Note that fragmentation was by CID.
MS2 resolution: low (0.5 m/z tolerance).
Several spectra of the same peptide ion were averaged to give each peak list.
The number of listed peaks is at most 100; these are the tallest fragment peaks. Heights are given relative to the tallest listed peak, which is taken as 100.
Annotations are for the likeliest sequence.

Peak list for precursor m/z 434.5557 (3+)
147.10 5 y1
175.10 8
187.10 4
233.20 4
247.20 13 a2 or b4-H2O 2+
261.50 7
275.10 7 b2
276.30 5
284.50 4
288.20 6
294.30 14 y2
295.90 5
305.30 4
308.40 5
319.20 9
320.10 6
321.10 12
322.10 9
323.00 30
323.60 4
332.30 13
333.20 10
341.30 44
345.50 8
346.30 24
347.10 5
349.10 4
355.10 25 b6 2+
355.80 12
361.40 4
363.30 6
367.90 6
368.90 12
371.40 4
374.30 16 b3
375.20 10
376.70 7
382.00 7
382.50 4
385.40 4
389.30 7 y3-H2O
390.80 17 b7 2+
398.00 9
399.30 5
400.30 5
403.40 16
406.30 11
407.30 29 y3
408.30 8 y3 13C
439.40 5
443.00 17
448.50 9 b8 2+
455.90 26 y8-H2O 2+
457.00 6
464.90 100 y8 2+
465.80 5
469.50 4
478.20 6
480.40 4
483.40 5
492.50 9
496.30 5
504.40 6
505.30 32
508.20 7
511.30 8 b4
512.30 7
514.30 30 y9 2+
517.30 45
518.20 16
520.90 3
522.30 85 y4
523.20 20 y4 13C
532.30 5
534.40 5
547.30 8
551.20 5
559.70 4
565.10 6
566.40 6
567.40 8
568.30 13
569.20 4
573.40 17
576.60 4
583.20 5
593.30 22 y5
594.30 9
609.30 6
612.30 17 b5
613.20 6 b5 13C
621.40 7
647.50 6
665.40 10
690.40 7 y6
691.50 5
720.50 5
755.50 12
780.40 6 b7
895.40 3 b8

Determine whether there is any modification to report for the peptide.
Yes, it has cyclisation to pyroglutamate on E1.

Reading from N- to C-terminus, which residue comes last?
K, lysine.

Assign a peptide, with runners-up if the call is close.
E[-18.0106]YVHTPADLFK [high]

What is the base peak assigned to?
What appears at m/z 464.90 is y8 2+, namely the last 8 residues (HTPADLFK), charge 2+.

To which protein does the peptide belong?
DNA ligase (ligA, P15042), residues 466 to 476.

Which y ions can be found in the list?
y1, y2, y3, y4, y5, y6, y8 and y9.

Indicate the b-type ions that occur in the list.
b2, b3, b4, b5, b6, b7 and b8.